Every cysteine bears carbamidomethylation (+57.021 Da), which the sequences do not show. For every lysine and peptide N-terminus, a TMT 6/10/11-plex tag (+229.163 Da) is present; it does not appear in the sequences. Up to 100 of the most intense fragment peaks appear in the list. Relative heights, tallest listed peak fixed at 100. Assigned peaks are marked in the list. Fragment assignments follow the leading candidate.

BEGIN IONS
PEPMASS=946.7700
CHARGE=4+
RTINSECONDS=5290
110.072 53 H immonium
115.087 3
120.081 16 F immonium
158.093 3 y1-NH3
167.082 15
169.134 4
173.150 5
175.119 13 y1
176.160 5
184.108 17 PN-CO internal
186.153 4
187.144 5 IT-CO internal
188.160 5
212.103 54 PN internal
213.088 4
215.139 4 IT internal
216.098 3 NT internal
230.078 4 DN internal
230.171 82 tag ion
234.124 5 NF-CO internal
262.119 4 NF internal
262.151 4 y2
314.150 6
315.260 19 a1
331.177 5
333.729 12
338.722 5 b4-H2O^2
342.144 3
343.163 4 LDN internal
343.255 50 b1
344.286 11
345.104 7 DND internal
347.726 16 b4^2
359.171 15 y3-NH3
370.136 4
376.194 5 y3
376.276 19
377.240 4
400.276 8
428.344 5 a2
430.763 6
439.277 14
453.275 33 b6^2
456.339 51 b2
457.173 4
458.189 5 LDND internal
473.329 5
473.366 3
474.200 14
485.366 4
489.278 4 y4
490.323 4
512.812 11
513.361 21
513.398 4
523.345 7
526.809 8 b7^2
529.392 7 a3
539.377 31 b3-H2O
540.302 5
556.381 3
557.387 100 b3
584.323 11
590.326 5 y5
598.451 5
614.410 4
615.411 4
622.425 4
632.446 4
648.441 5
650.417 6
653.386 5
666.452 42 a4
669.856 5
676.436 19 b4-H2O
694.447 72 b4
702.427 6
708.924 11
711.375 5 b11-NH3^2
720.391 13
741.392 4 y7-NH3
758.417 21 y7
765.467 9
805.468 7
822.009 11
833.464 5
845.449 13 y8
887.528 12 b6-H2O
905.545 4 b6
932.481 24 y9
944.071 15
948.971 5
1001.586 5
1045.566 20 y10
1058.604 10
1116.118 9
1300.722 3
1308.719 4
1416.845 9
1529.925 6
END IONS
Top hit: IITHPNFNGNTLDNDIM(+15.99)LIKLSSPATLNSR
Confidence: 99%
Mods: oxidation on M17
Elemental formula: C160[13C]8H277N43[15N]2O51S
Precursor error: +3.0 ppm
Matched intensity: 68%
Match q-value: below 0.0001
Taxon: Sus scrofa

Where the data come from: The analysed material came from Mus musculus. Sample conditions: material: skeletal muscle. The protein sample was treated with trypsin for digestion. For these measurements the instrument was Q Exactive HF.